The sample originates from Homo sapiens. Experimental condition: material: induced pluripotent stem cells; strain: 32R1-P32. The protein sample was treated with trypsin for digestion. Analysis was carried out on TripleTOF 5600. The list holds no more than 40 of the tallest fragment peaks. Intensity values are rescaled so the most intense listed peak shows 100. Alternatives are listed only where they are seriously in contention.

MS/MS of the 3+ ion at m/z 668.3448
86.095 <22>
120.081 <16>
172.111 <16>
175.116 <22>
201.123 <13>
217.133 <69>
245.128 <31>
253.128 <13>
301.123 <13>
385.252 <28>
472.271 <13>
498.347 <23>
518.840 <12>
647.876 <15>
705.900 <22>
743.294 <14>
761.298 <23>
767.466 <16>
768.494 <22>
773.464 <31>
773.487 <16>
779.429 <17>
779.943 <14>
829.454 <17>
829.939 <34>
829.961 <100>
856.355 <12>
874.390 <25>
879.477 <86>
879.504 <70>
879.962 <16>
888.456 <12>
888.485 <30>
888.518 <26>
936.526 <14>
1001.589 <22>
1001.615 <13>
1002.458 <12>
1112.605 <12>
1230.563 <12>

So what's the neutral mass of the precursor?
Subtract 1.00728 from the m/z and multiply the result by 3: 2002.013 Da.

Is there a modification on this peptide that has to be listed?
Yes; carbamidomethylation on C4.

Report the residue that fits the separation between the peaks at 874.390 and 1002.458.
Gap of 128.068 observed, consistent with residue mass 128.059 for glutamine (Q).

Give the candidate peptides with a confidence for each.
YHQC[Carbamidomethyl]ATIQLDFQLPIR 99%

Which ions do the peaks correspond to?
mz,ion
175.116,y1
385.252,y3
498.347,y4
773.464,y6
888.485,y7
1001.589,y8
761.298,b6
874.390,b7
1002.458,b8
1230.563,b10
1112.605,y9-NH3
743.294,b6-H2O
86.095,Imm-L/I
120.081,Imm-F

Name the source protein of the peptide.
Threonine--tRNA ligase 2, cytoplasmic (TARS3, A2RTX5), residues 634 to 649; number of other genes with the same peptide: 1.